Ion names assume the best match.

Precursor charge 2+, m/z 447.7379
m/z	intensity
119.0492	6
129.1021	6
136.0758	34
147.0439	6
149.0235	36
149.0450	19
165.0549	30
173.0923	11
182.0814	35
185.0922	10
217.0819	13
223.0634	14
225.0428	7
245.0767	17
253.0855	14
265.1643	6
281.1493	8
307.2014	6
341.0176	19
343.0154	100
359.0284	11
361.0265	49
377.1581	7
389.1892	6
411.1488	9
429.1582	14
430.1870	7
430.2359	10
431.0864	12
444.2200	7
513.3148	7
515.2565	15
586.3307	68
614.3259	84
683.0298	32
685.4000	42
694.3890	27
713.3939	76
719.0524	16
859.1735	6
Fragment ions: [(136.0758, "immonium Y"), (173.0923, "a2"), (182.0814, "y1"), (281.1493, "y2"), (444.2200, "b4"), (515.2565, "b5"), (586.3307, "a6"), (614.3259, "b6"), (685.4000, "a7"), (694.3890, "y6"), (713.3939, "b7")]
Shortlist:
- AESRAVVY [99%]
Modifications: none
Precursor error: +0.6 ppm
Explained intensity: 45%
Cleavages seen: 5 of 7
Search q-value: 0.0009
Source protein: Trafficking protein particle complex subunit 10 (TRAPPC10, P48553)
Position in protein: 835-842
Observed mass: 893.461 Da
Residues the ladder does not order: A1-E2, S3-R4

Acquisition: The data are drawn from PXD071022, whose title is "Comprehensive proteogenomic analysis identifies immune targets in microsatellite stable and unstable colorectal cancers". This one is from Homo sapiens. Experimental condition: material: primary tumor tissue (large intestine); clinical group: colorectal adenocarcinoma; extract: HLA class I peptides (W6/32 immunoprecipitation). Enzyme field: none; sample not digested. The spectra were recorded on Orbitrap Ascend.